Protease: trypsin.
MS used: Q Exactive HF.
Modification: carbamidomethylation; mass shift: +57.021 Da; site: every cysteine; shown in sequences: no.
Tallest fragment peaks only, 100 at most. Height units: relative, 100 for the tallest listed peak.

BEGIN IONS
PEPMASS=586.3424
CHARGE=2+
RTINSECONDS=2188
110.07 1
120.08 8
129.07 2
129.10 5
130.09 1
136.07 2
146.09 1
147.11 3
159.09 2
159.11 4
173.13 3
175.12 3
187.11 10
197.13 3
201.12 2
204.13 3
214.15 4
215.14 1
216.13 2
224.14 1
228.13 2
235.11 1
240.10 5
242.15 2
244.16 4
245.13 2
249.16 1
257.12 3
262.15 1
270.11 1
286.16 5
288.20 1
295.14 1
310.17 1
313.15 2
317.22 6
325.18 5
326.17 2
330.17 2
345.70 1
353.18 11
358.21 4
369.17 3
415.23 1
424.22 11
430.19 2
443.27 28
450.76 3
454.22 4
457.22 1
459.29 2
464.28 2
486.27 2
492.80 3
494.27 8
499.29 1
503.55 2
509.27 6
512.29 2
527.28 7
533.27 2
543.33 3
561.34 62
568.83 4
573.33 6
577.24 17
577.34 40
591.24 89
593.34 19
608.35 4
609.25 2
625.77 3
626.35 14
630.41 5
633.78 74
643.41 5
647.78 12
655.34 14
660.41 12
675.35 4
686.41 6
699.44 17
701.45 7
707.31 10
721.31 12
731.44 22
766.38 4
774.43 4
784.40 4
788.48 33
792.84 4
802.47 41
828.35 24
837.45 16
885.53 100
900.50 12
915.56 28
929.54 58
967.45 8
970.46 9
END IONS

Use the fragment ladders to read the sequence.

Precursor m/z 586.3424, charge 2+, neutral mass 1170.670 Da.

We read the y series from the C-terminus, starting from water plus a proton (19.018):
y1 147.11: +128.09 = K
y2 204.13: +57.02 = G
y3 317.22: +113.09 = L/I
y4 464.28: +147.06 = F
y5 561.34: +97.06 = P
y6 660.41: +99.07 = V
y7 731.44: +71.03 = A
y8 802.47: +71.03 = A
y9 915.56: +113.09 = L/I
Difference between MH+ and the last y ion: 256.12 = possibly Q + Q

Putting the steps together: [gap 256.12]LAAVPFLGK. This is not a full sequence. L is written for L/I.

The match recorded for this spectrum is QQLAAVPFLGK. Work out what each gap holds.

Gap 256.12 -> QQ (256.117)
Peptide mass: 1170.676 Da (calculated).

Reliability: secure
Ions assigned:
120.08 imm. F
129.10 y1-H2O
130.09 y1-NH3
147.11 y1
187.11 y2-NH3
204.13 y2
240.10 b2-NH3
242.15 int. AAV
257.12 b2
317.22 y3
353.18 b3-NH3
415.23 int. AVPF
424.22 b4-NH3
464.28 y4
494.27 b5-H2O
561.34 y5
577.34 precursor-H2O 2+
593.34 b6-H2O
660.41 y6
731.44 y7
802.47 y8
837.45 b8-H2O
915.56 y9